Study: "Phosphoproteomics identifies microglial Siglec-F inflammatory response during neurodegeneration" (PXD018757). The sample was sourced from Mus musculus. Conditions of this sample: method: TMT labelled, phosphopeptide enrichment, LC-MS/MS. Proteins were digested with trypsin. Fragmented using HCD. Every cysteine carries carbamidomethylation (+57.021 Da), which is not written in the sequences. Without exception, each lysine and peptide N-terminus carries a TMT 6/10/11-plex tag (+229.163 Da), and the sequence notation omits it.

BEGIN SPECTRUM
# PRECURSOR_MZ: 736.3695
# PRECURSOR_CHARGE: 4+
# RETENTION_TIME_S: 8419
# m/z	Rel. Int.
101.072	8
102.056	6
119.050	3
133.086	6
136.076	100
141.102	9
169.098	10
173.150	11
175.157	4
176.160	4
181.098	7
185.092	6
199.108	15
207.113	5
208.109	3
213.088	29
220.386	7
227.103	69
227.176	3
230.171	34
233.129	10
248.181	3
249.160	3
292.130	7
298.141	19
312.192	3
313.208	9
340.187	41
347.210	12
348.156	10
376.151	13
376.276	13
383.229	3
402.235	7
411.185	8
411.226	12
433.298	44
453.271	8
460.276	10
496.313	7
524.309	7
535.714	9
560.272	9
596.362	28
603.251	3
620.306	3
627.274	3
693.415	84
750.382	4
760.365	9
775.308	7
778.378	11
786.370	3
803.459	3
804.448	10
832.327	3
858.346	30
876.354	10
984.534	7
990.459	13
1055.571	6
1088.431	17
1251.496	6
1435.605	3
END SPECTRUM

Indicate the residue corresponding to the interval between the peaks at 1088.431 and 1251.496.
With a residue mass of 163.063, tyrosine (Y) matches the gap of 163.065.

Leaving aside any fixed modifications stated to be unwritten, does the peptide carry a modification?
Yes - phosphorylation on T1.

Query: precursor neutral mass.
The value is 2941.449 Da, the product of (m/z − 1.00728) and 4.

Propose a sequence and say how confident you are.
T(ph)FCGTPDYIAPEIIAYQPYGK (99%)

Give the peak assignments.
101.07	Q immonium
102.06	E immonium
136.08	Y immonium
141.10	int(AP-CO)
169.10	int(AP)
181.10	int(TP-H2O)
185.09	int(PD-CO)
199.11	int(TP)
213.09	int(PD)
227.10	int(PE)
227.18	int(II)
230.17	cleaved tag
292.13	int(YQ)
298.14	int(APE)
340.19	int(PEI)
347.21	y4²⁺
376.15	int(PDY)
376.28	y1
411.19	b1
411.23	int(IAPE)
433.30	y2
453.27	int(PEII)
460.28	b2-H3PO4
524.31	int(PEIIA)
560.27	int(PDYIA)
596.36	y3
620.31	b3-H3PO4
693.42	y4
775.31	b4
778.38	b5-H3PO4
804.45	y5-NH3
858.35	b5-H2O
876.35	b5
984.53	y6
990.46	b7-H3PO4
1055.57	y7
1088.43	b7
1251.50	b8
1435.61	b10

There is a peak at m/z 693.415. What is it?
The identity of the m/z 693.415 peak is y4: the last 4 residues (PYGK), charge 1+.